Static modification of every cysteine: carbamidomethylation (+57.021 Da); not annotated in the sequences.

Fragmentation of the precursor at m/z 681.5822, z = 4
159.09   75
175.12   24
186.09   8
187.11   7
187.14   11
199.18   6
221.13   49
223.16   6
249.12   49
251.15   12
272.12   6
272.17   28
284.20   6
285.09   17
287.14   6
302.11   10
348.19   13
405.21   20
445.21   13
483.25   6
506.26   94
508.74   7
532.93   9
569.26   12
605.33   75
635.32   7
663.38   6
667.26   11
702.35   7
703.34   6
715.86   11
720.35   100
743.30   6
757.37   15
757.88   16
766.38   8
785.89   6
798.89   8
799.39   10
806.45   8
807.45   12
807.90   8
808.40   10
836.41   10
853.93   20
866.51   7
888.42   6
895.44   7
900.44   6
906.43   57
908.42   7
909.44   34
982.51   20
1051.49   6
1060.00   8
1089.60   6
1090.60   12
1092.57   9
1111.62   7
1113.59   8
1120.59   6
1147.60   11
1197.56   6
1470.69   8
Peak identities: 159.09 (W immonium); 175.12 (y1); 186.09 (int GQ); 187.11 (int VS); 221.13 (a2); 249.12 (b2); 287.14 (y2-NH3); 302.11 (int WD); 348.19 (b3); 405.21 (y3); 445.21 (y7-NH3²⁺); 506.26 (y4); 508.74 (y8-H2O²⁺); 605.33 (y5); 702.35 (y6-H2O); 715.86 (b13²⁺); 720.35 (y6); 757.37 (b14-H2O²⁺); 757.88 (b14-H2O²⁺ iso1); 766.38 (b14²⁺); 807.90 (b15-H2O²⁺); 808.40 (b15-H2O²⁺ iso1); 836.41 (b16-H2O²⁺); 888.42 (y7-H2O); 900.44 (b17-H2O²⁺); 906.43 (y7); 909.44 (b17²⁺); 982.51 (b9-H2O); 1051.49 (b19-NH3²⁺); 1060.00 (b19²⁺)
Peptide call: TFVSSVNKHPDFATTGQWDVTTER
Confidence: high, 90%
Formula: C120H179N33O40
Calculated mass: 2722.2987 Da
Precursor mass error: +0.4 ppm
Intensity explained: 71%
Bond coverage: 10 of 23
Protein: Flavin-containing monooxygenase 3 (FMO3, P31513)
Protein positions: 108-131
Species: Homo sapiens
Observed mass: 2722.300 Da
Residues the ladder does not order: T1-F2, S4-A13, T15-Q17, T22-E23

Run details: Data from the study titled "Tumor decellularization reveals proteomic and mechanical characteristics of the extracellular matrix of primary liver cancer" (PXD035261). Organism of origin: Homo sapiens. The proteins underwent trypsin digestion. For these measurements the instrument was Orbitrap Fusion Lumos and fragmentation was done by HCD.